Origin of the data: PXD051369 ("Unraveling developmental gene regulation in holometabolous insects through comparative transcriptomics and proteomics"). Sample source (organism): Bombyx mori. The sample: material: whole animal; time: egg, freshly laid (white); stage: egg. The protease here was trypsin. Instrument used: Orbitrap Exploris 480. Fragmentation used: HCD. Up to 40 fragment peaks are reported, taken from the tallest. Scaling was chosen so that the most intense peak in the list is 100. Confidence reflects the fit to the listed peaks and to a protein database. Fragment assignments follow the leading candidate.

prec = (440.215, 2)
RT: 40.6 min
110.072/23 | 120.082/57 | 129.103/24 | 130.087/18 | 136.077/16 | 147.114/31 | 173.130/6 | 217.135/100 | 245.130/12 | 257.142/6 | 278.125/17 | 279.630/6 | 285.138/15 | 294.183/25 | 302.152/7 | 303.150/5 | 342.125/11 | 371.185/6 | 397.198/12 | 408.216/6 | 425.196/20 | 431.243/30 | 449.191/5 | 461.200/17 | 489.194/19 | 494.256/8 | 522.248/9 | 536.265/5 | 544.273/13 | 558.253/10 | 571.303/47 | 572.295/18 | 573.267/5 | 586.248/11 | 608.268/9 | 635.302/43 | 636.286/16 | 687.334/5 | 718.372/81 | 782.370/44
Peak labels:
110.072  imm H
120.082  imm F
129.103  y1-18
130.087  y1-17
147.114  y1
217.135  a2
245.130  b2
257.142  int HF-28
285.138  int HF
294.183  y2
302.152  b3
342.125  int GM[Oxidation]H
408.216  precursor-64^2+
431.243  y3
449.191  b4
489.194  int FGM[Oxidation]H
522.248  b5-64
558.253  a5
571.303  y5-64
586.248  b5
635.302  y5
718.372  y6-64
782.370  y6
Best candidate: PFGM[Oxidation]HFK
Posterior probability: 0.99
Chemical formula: C42H58N10O9S; Calculated mass: 878.4109 Da; Backbone bonds with an ion: 6 of 6; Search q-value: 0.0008; Termini: one end was not made by the enzyme; Residues the ladder does not order: none